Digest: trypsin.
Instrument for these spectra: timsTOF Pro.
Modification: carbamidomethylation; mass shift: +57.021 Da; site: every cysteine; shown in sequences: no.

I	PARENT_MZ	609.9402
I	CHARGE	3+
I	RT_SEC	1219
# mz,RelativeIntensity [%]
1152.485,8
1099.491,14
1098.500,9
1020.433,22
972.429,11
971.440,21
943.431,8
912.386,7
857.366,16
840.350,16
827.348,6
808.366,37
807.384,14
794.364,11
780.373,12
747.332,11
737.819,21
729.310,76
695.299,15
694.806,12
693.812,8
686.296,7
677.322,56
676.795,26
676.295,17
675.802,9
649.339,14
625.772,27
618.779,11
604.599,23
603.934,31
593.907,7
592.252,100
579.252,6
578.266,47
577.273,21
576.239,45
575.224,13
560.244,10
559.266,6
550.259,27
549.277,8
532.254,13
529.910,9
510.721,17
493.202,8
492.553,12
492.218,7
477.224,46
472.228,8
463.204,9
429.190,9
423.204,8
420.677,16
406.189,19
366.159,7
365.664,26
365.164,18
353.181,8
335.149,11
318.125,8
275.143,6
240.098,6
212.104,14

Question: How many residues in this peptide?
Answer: 15 residues in total.

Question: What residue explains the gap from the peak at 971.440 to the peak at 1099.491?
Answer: Taking the difference yields 128.051, in agreement with glutamine (Q), residue mass 128.059.

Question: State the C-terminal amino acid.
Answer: Arginine (R)

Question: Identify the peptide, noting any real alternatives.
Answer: {"(-17.03)-QELSHVMYQHDAACR": "99%"}

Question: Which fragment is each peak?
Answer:
- 335.149: y2
- 406.189: y3
- 477.224: y4
- 592.252: y5
- 729.310: y6
- 365.164: y6 2+
- 857.366: y7
- 429.190: y7 2+
- 1020.433: y8
- 510.721: y8 2+
- 576.239: y9 2+
- 625.772: y10 2+
- 737.819: y12 2+
- 492.218: y12 3+
- 794.364: y13 2+
- 529.910: y13 3+
- 578.266: b5
- 677.322: b6
- 808.366: b7
- 971.440: b8
- 1099.491: b9
- 618.779: b10 2+
- 676.295: b11 2+
- 747.332: b13 2+
- 827.348: b14 2+
- 318.125: y2-NH3
- 575.224: y5-NH3
- 840.350: y7-NH3
- 420.677: y7-NH3 2+
- 560.244: b5-H2O
- 780.373: a7
- 943.431: a8
- 603.934: parent-H2O 3+
- 492.553: y12 3+ isotope
- 676.795: b11 2+ isotope